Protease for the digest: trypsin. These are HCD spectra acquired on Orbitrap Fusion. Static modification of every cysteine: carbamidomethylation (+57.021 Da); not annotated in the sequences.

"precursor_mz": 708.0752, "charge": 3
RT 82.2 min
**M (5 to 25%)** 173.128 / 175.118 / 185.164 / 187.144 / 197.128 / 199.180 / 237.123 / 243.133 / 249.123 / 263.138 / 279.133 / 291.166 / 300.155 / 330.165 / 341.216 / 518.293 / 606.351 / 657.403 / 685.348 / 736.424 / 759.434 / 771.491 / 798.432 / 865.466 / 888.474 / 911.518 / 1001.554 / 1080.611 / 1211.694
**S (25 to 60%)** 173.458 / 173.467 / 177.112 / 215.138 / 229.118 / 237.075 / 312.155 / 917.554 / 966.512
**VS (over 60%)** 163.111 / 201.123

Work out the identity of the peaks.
{"173.128": "a2", "201.123": "b2", "291.166": "y3", "341.216": "int. QIV", "518.293": "y5", "606.351": "y11^2", "685.348": "b6", "759.434": "y7", "798.432": "b7", "888.474": "y8", "911.518": "b8", "1001.554": "y9", "1211.694": "y11"}

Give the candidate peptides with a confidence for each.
{"ISNIQEILPLLEQIVQSGK": "very strong"}

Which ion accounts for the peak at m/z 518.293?
m/z 518.293 corresponds to y5, i.e. the last 5 residues (VQSGK), charge 1+.

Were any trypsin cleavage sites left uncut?
Missed cleavages: none.

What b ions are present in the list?
b2, b6, b7 and b8.